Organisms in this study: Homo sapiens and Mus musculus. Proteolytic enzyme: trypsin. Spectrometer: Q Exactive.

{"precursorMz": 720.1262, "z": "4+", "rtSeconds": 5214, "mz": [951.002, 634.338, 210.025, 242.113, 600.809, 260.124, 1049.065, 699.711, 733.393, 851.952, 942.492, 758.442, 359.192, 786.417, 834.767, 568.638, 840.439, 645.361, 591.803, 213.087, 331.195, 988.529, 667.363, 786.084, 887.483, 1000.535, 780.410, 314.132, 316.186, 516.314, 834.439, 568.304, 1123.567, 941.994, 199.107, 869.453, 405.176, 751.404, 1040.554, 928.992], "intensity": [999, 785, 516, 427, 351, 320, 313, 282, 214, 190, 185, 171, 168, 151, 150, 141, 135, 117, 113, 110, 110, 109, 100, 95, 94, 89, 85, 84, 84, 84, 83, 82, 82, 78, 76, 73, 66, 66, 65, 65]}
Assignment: STAVYSATPVPTPSLPERTPGNERPPR
Conf.: fairly confident
Modifications: none
Molecular formula: C125H201N37O41
Calculated mass: 2876.4781 Da
Mass error: -0.8 ppm
Matched intensity: 69%
Bond coverage: 9 of 26
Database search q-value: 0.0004
From protein: Small ribosomal subunit protein mS35 (MRPS35, P82673)
Location: 23-49
Organism: Homo sapiens
Measured neutral mass: 2876.476 Da
Cleavage: one end was not made by the enzyme
Order not shown by the fragments: S1-A3, S6-A7, P11-T12, P13-P25, P26-R27
Annotation:
  199.107 TP internal
  242.113 b3-H2O
  260.124 b3
  331.195 a4
  359.192 b4
  568.304 y15^3+
  568.638 y15^3+ M+1
  634.338 y17^3+
  667.363 y18^3+
  699.711 y19^3+
  733.393 y20^3+
  751.404 y13-NH3^2+
  786.084 y22^3+
  786.417 y22^3+ M+1
  840.439 y23^3+
  851.952 y15^2+
  869.453 b25^3+
  941.994 y17-H2O^2+
  942.492 y17-NH3^2+
  951.002 y17^2+
  1000.535 y18^2+
  1040.554 y19-NH3^2+
  1049.065 y19^2+